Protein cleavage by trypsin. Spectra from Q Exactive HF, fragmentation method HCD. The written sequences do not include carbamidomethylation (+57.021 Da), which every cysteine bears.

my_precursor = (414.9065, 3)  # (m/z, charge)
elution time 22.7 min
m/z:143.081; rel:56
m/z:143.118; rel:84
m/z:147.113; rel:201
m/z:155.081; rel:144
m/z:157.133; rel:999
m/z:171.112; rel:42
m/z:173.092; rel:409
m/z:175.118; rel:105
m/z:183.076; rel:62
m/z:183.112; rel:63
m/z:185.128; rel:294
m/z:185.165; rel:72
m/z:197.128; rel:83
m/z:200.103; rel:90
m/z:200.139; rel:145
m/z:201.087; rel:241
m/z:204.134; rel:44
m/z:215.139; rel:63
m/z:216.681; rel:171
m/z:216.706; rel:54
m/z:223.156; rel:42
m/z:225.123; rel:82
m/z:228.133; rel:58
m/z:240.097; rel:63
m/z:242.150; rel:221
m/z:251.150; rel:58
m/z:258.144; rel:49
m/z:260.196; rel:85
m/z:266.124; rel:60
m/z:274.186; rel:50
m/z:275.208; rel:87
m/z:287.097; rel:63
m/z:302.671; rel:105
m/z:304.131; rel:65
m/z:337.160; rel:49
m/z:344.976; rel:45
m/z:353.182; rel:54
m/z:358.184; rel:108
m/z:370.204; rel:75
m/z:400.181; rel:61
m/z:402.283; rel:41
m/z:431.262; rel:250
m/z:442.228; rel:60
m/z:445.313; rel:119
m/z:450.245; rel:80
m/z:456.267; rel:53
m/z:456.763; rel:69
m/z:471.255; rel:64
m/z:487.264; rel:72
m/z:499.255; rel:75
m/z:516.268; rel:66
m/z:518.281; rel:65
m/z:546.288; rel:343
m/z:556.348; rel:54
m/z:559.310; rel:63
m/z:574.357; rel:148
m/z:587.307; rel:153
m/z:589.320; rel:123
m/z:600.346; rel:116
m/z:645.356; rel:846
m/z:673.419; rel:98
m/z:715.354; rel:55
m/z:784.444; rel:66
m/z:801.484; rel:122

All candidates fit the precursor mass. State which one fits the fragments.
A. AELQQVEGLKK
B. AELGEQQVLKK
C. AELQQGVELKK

Which one? A, AELQQVEGLKK. Matches among the b and y ions: 8 for A, 3 for B and 6 for C.

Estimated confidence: almost certain, 99%
Ions assigned:
173.092,a2
201.087,b2
147.113,y1
574.357,y5
801.484,y7
445.313,y4
673.419,y6
275.208,y2
499.255,internal ELQQ
456.763,y8-17^2
183.076,b2-18
442.228,b4
556.348,y5-18
456.267,y8-18^2